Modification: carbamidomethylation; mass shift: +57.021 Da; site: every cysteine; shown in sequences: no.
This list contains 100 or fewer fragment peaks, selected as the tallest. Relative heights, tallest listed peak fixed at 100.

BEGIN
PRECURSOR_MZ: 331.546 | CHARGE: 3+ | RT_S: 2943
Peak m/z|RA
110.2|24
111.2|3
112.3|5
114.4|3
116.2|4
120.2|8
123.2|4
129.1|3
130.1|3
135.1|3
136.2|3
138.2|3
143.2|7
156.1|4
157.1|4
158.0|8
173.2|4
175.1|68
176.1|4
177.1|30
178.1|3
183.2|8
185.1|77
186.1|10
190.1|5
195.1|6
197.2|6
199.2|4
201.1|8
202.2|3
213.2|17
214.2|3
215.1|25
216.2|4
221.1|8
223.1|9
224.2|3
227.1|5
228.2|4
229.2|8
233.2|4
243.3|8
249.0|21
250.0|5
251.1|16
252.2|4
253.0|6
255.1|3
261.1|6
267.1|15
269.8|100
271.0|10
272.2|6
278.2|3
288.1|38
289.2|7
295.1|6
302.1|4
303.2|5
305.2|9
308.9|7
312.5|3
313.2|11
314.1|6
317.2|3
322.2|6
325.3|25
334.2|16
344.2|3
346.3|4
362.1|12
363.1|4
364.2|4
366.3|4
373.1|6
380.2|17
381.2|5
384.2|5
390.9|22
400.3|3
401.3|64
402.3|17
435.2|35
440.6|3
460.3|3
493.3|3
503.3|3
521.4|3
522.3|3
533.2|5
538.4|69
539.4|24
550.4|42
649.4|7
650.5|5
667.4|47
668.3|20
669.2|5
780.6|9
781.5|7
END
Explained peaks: 175.1 -> y1, 288.1 -> y2, 401.3 -> y3, 538.4 -> y4, 269.8 -> y4 2+, 667.4 -> y5, 334.2 -> y5 2+, 780.6 -> y6, 390.9 -> y6 2+, 213.2 -> b2, 158.0 -> y1-NH3, 325.3 -> y5-H2O 2+, 195.1 -> b2-H2O, 185.1 -> a2, 110.2 -> immonium H, 402.3 -> y3 M+1, 539.4 -> y4 M+1, 668.3 -> y5 M+1
Top hit: IVLEHLLR 0.99
Modifications: none
Molecular formula: C46H81N13O11
Calculated mass: 991.6179 Da
Protein match: Methionine biosynthesis protein MetW (metW, A0AAX3WK66)
Taxon: Methylorubrum extorquens
Order not fixed by the main ion series: I1-V2

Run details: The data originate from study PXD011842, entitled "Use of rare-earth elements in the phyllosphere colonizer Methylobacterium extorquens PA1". This one is from Methylorubrum extorquens PA1. Conditions of this sample: strain: PA1; material: bacterial cells. The protein sample was treated with trypsin for digestion. Setup: Orbitrap Fusion, HCD. Low-resolution MS/MS; allow 0.5 m/z on fragment masses.